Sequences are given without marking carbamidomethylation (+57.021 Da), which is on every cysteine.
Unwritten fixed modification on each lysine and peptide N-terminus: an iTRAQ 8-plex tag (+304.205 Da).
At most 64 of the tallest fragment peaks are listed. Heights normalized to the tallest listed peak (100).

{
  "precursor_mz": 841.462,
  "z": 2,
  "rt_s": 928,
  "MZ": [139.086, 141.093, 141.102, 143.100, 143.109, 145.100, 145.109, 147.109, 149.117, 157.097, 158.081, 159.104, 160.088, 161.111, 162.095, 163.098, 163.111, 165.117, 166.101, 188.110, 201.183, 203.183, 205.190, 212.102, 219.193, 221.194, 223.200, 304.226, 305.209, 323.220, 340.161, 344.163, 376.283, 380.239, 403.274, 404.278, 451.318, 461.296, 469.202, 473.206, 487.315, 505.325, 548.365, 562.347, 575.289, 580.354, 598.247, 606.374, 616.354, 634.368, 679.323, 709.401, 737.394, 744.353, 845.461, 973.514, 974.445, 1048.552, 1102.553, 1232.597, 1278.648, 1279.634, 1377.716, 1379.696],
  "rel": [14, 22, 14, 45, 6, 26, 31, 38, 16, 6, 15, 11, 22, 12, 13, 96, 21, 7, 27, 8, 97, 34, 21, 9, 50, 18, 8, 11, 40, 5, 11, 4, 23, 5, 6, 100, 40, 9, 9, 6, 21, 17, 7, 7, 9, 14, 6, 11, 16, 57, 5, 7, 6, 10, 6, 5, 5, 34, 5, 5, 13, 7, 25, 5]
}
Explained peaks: {"451.318": "y1", "580.354": "y2", "709.401": "y3", "1048.552": "y6", "1278.648": "y8", "404.278": "b1", "505.325": "b2", "634.368": "b3", "845.461": "b5", "973.514": "b6", "1102.553": "b7", "562.347": "y2-H2O", "487.315": "b2-H2O", "616.354": "b3-H2O", "376.283": "a1", "606.374": "a3", "340.161": "int(PNQ)", "469.202": "int(EPNQ)", "305.209": "tag ion"}
Rank 1: VTEPNQEEK - 0.99
Bonds covered: 7 of 8; Source protein: Chaperone protein ClpB (clpB, B0JQ24); Observed mass: 1680.909 Da

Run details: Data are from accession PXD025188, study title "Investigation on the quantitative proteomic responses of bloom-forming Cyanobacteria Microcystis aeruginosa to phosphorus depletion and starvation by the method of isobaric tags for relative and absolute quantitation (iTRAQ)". Organism: Microcystis aeruginosa. The sample: strain: FACHB-905; material: cells; medium: BG-11 with varied phosphorus; time: 7 days; mixed conditions: phosphorus 5.4 mg/L (2 replicates), 0.054 mg/L (3 replicates), 0 mg/L (3 replicates); fraction: SCX fraction 7. Digestion of the proteins employed trypsin. The instrument in this experiment was Q Exactive HF; ions were fragmented by HCD.